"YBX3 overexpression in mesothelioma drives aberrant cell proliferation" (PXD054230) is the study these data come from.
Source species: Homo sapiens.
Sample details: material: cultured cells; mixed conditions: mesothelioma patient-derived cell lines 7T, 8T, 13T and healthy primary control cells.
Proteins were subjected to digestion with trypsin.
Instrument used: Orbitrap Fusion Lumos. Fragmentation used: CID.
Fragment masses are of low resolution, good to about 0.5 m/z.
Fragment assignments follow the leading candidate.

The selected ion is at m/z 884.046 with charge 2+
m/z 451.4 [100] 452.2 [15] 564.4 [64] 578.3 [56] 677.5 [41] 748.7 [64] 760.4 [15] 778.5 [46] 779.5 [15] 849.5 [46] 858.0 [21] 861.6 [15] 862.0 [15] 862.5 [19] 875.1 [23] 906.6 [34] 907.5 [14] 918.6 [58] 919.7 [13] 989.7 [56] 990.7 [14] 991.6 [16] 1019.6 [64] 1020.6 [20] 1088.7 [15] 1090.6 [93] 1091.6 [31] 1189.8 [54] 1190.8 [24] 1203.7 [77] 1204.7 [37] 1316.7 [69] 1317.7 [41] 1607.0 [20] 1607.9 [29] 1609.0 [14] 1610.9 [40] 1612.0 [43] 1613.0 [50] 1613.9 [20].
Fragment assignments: 451.4 [y1]; 452.2 [y1 M+1]; 564.4 [y2]; 578.3 [b3]; 677.5 [y3]; 748.7 [y4]; 760.4 [b5-H2O]; 778.5 [b5]; 779.5 [b5 M+1]; 849.5 [b6]; 861.6 [y5]; 875.1 [prec-H2O++]; 906.6 [b7]; 907.5 [b7 M+1]; 918.6 [y6]; 919.7 [y6 M+1]; 989.7 [y7]; 990.7 [y7 M+1]; 991.6 [a8]; 1019.6 [b8]; 1020.6 [b8 M+1]; 1088.7 [y8]; 1090.6 [b9]; 1091.6 [b9 M+1]; 1189.8 [y9]; 1190.8 [y9 M+1]; 1203.7 [b10]; 1204.7 [b10 M+1]; 1316.7 [b11]; 1317.7 [b11 M+1]
Candidate peptides: {"(+304.21)-GTDTVAGLALIK(+304.21)": 0.99}
Modified residues: a TMTpro tag on the N-terminus and a TMTpro tag on K12 | Share of listed intensity explained: 82% | Backbone bonds with an ion: 9 of 11 | From protein: Nicotinamide phosphoribosyltransferase (NAMPT, P43490) | Residues: 217-228 | Measured neutral mass: 1766.077 Da | Stretches of unproven order: G1-D3